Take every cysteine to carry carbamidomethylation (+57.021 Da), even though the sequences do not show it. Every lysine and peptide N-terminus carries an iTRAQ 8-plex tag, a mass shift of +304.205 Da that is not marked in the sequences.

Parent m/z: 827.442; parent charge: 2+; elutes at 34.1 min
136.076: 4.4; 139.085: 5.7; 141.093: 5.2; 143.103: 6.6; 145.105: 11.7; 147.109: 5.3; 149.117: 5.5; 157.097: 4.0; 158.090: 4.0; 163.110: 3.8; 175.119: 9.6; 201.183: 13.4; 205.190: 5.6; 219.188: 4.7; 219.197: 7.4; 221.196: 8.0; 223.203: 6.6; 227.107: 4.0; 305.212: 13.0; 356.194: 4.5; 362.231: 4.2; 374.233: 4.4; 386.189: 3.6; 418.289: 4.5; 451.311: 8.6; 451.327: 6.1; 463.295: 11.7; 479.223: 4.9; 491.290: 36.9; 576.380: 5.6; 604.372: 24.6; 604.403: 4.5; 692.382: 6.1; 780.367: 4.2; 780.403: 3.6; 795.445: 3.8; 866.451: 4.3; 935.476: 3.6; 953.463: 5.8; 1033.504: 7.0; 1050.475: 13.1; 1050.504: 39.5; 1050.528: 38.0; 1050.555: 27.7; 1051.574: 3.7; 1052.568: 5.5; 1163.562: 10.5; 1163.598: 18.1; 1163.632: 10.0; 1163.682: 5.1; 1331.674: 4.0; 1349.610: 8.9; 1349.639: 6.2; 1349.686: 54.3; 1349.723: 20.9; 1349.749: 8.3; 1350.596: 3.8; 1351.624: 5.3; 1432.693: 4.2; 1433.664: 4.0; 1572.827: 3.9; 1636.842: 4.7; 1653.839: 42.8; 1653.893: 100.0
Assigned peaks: Imm-Y 136.076 | y1-NH3 158.090 | y1 175.119 | tag ion 305.212 | a1 463.295 | y4-NH3 479.223 | b1 491.290 | a2 576.380 | b2 604.372 | y6 692.382 | y8 866.451 | y9-H2O 935.476 | y9 953.463 | y10-NH3 1033.504 | y10 1050.528 | y11 1163.598 | precursor 1653.893
Sequences that fit:
1) WLPSSSPVTGYR | 99%
PTMs: only the fixed ones
Intensity explained: 41%
Bond coverage: 6 of 11
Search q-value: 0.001

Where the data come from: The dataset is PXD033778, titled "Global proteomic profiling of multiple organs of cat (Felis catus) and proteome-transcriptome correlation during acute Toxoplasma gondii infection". The sample derives from Felis catus. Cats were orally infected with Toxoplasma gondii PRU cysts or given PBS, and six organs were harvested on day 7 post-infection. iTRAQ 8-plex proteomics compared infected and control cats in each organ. Experimental condition: time: 7 days post-infection. For digestion, trypsin was used. Measured on TripleTOF 5600.